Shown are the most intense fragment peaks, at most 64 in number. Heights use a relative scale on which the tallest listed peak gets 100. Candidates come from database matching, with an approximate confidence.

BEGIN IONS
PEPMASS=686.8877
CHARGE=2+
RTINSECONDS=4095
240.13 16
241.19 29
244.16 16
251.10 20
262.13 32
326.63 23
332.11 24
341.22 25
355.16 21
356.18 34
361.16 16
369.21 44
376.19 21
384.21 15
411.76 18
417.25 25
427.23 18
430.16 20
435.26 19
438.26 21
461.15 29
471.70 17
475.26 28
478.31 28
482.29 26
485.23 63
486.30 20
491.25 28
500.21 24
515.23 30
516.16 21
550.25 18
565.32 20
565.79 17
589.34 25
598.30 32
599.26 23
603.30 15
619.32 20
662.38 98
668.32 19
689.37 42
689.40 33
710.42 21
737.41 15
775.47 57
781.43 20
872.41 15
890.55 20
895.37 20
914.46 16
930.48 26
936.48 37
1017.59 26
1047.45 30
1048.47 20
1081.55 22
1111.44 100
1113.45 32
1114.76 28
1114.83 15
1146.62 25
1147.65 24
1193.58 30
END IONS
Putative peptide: [Acetyl]-LAEELLPSAIFK [fairly high]
Modifications: acetylation on the N-terminus
Chemical formula: C65H105N13O19
Mass error: -3.0 ppm
Share of listed intensity explained: 25%
Identified fragments: b3 = 356.18 | int. LPSA = 369.21 | y4 = 478.31 | b4 = 485.23 | y10-NH3++ = 565.32 | b5 = 598.30 | y6 = 662.38 | y7 = 775.47 | y9 = 1017.59 | y10 = 1146.62

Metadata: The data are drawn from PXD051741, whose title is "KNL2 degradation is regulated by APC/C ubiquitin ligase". Organism: Arabidopsis thaliana. Experimental condition: extract: IgG bead affinity purification, in-gel tryptic digest. The enzyme used for digestion was trypsin. The experiment used maXis as its mass spectrometer.